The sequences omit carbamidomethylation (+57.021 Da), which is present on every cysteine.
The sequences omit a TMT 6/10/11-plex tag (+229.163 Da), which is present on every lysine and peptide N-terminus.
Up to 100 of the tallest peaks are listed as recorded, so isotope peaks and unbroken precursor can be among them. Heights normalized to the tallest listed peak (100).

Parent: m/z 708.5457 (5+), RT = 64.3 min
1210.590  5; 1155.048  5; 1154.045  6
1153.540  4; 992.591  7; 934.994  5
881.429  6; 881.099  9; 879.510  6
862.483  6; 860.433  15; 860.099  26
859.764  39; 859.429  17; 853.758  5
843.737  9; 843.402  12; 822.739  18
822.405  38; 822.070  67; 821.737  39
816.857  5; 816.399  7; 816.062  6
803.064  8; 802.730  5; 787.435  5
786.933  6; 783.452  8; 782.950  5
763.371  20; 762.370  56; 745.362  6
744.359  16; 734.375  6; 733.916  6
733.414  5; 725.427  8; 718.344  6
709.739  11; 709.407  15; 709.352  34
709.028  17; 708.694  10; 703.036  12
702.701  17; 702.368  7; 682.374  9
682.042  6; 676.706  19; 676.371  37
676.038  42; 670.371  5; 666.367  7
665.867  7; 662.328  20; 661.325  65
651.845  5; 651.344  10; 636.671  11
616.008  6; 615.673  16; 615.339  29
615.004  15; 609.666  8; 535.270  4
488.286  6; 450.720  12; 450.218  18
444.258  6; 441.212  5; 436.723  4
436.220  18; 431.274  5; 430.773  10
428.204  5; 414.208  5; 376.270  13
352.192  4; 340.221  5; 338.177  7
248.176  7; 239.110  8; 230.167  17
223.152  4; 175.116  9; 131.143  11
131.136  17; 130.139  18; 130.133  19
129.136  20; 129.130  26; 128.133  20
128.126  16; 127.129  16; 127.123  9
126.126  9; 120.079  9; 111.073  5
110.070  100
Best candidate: STAGDTHLGGEDFDNRM(ox)VNHFIAEFKR 99%
Modifications: oxidation on M17
Bond coverage: 9 of 26
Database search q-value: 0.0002
Explained peaks: 175.12 y1 +R, 340.22 y3²⁺ +FK, 879.51 y5 +AE, 992.59 y6 +I, 661.33 b5, 762.37 b6 +T, 450.22 b7²⁺ +H, 535.27 b9²⁺ +LG, 816.86 b14²⁺, 862.48 y5-NH3, 488.29 y6-NH3²⁺, 744.36 b6-H2O, 441.21 b7-H2O²⁺, 734.38 a6, 352.19 internal THL, 110.07 imm H, 120.08 imm F, 230.17 cleaved tag, 126.13 reporter, 127.12 reporter, 127.13 reporter, 128.13 reporter, 128.13 reporter, 129.13 reporter, 129.14 reporter, 130.13 reporter, 130.14 reporter, 131.14 reporter, 131.14 reporter, 111.07 imm H M+1, 450.72 b7²⁺ M+1, 662.33 b5 M+1, 745.36 b6-H2O M+1, 763.37 b6 M+1

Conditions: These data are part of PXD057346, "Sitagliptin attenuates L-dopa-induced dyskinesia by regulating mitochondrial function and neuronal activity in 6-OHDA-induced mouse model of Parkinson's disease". Sample species: Mus musculus. Sample conditions: run type: fraction series; material: striatum; mixed conditions: vehicle + L-dopa and sitagliptin + L-dopa; fraction: fraction 07. Protease: trypsin. Spectra were recorded on Orbitrap Exploris 240 using HCD fragmentation.